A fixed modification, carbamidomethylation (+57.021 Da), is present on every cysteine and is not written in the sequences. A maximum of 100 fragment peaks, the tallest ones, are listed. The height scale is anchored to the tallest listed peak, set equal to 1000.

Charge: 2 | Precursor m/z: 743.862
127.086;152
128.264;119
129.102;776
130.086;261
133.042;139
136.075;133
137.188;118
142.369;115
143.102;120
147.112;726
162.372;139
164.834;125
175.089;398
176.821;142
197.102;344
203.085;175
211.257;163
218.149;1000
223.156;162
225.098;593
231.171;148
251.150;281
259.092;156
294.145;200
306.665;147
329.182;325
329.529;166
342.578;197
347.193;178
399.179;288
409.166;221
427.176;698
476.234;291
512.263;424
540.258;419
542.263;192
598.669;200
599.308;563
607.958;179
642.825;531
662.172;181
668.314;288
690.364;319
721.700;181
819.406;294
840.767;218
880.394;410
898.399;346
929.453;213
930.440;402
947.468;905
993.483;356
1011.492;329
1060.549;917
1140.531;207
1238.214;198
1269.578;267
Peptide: AMSHIQETIEEAK
Confidence in the match: 99%
Modifications: none | Chemical formula: C62H103N17O23S | Calculated mass: 1485.7133 Da | Intensity explained: 79% | Bond coverage: 11 of 12 | Protein's organism: Flavobacterium johnsoniae | Measured neutral mass: 1485.709 Da | Order not shown by the fragments: A1-M2
Fragment matches: 147.112 (y1) | 218.149 (y2) | 347.193 (y3) | 476.234 (y4) | 690.364 (y6) | 819.406 (y7) | 947.468 (y8) | 1060.549 (y9) | 599.308 (y10++) | 642.825 (y11++) | 203.085 (b2) | 427.176 (b4) | 540.258 (b5) | 668.314 (b6) | 399.179 (b7++) | 898.399 (b8) | 1011.492 (b9) | 1140.531 (b10) | 1269.578 (b11) | 129.102 (y1-H2O) | 130.086 (y1-NH3) | 329.182 (y3-H2O) | 929.453 (y8-H2O) | 930.440 (y8-NH3) | 409.166 (b4-H2O) | 880.394 (b8-H2O) | 993.483 (b9-H2O) | 175.089 (a2) | 512.263 (a5) | 197.102 (internal SH-CO) | 223.156 (internal HI-CO) | 225.098 (internal SH) | 251.150 (internal HI) | 259.092 (internal EE)

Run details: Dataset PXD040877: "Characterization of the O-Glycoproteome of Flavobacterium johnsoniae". The sample was prepared from Flavobacterium johnsoniae UW101. Sample conditions: strain: UW101; extract: SDS-PAGE gel bands, trypsin digest. The peptides result from digestion with trypsin. Instrument of acquisition: Orbitrap Fusion Lumos.